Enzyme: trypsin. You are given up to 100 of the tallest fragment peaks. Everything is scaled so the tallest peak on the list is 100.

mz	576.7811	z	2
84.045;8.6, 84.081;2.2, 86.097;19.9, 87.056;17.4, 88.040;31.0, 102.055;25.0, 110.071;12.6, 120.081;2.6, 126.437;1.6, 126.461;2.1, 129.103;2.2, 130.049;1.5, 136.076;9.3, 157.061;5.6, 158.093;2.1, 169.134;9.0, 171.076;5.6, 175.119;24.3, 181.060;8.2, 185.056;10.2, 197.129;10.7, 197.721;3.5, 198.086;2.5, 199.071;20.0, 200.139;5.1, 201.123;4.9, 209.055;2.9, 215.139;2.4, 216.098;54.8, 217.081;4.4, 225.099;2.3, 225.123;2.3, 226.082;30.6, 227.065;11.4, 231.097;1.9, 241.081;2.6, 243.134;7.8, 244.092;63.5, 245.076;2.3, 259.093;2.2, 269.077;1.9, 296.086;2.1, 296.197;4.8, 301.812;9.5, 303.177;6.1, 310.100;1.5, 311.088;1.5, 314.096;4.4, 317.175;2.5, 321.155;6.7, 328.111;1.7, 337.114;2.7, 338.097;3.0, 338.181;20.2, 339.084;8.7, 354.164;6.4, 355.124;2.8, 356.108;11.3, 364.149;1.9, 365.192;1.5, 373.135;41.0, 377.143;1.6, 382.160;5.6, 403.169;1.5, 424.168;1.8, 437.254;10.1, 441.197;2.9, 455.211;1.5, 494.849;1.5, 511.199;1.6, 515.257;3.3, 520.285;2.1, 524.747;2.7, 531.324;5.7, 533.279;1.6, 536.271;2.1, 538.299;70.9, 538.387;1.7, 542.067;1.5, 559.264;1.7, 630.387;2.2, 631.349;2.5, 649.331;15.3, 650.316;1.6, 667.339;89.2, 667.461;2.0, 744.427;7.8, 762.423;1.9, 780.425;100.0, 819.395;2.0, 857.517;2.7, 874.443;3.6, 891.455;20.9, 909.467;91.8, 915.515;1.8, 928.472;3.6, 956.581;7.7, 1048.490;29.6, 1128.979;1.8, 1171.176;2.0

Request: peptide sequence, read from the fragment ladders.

For the precursor at m/z 576.7811 in charge state 2+, the neutral mass is 1151.548 Da.

y ladder as read from the C-terminus, with water plus a proton (19.018) as the base:
y1 175.119: +156.101 = R
y2 338.181: +163.062 = Y
y3 437.254: +99.073 = V
y4 538.299: +101.045 = T
y5 667.339: +129.040 = E
y6 780.425: +113.086 = L/I
y7 909.467: +129.042 = E
Whole peptide (MH+) minus the last y ion: 243.09 = tentatively D + Q, or E + N, or G + W, order unknown

Here is the b series, read from the N-terminus and starting from a proton (1.007):
b2 244.092: +243.085 = tentatively D + Q, or E + N, or G + W, order unknown
b3 373.135: +129.043 = E

Putting the steps together: {243.085}ELETVYR. This is not a full sequence. L is written for L/I.

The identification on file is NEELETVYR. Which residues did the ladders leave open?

243.085 = NE (calculated 243.086)
Whole peptide: calculated 1151.546 Da, measured 1151.548.

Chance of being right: 99%
Marked peaks: 84.045: imm. E-H2O, 86.097: imm. L/I, 87.056: a1, 102.055: imm. E, 136.076: imm. Y, 158.093: y1-NH3, 175.119: y1, 201.123: internal TV, 215.139: internal EL-CO, 216.098: a2, 225.123: internal EL-H2O, 226.082: b2-H2O, 227.065: b2-NH3, 231.097: internal ET, 241.081: internal EE-H2O, 243.134: internal EL, 244.092: b2, 259.093: internal EE, 321.155: y2-NH3, 338.181: y2, 355.124: b3-H2O, 356.108: b3-NH3, 373.135: b3, 437.254: y3, 520.285: y4-H2O, 538.299: y4, 649.331: y5-H2O, 650.316: y5-NH3, 667.339: y5, 780.425: y6, 891.455: y7-H2O, 909.467: y7